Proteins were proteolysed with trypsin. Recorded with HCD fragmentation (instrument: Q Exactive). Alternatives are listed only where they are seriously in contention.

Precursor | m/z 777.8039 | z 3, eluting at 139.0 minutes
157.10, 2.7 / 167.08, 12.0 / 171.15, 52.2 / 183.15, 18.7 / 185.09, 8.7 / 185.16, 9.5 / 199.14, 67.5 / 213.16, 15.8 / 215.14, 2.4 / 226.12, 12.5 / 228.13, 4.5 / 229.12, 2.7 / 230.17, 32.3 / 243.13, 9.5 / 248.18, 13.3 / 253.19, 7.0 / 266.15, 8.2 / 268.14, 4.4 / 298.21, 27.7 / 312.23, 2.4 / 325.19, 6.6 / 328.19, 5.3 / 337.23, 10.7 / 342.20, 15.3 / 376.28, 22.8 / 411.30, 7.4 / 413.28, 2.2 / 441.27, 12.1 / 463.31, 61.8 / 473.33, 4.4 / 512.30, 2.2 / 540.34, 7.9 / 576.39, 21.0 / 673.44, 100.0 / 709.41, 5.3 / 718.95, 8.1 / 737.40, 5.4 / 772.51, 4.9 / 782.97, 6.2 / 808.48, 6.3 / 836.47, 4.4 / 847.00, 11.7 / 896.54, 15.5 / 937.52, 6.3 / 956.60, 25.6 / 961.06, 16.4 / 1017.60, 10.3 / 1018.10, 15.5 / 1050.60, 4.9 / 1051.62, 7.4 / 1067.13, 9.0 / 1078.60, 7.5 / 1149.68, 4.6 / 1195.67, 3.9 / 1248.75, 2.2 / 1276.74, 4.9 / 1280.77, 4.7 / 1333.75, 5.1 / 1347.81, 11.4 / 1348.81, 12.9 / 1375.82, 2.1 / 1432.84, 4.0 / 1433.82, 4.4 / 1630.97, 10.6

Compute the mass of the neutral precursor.
Computed: 2330.390 Da. Method: (m/z − 1.00728) × 3.

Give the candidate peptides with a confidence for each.
* VVVLEVQQRPQVPSVPISK[TMT6plex] (0.99)

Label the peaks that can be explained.
PS-CO internal: 157.10
PS-H2O internal: 167.08
a2: 171.15
PS internal: 185.09
VL-CO internal: 185.16
b2: 199.14
VL internal: 213.16
LE-CO internal: 215.14
PQ internal: 226.12
VQ internal: 228.13
EV internal: 229.12
tag ion: 230.17
LE internal: 243.13
b3: 298.21
VVL internal: 312.23
PQV internal: 325.19
y4²⁺: 337.23
VLE internal: 342.20
y1: 376.28
b4: 411.30
VVLE internal: 441.27
y2: 463.31
VQQR internal: 512.30
b5: 540.34
y3: 576.39
y4: 673.44
y11²⁺: 718.95
y5: 772.51
y12²⁺: 782.97
y13²⁺: 847.00
y14²⁺: 896.54
y7: 956.60
y15²⁺: 961.06
y16²⁺: 1017.60
y16²⁺+i: 1018.10
b9: 1051.62
y17²⁺: 1067.13
a11: 1248.75
b11: 1276.74
y10: 1280.77
a12: 1347.81
a12+i: 1348.81
b12: 1375.82

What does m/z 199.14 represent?
The signal at m/z 199.14 is annotated b2: the first 2 residues (VV), charge 1+.

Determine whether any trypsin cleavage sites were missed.
There are none.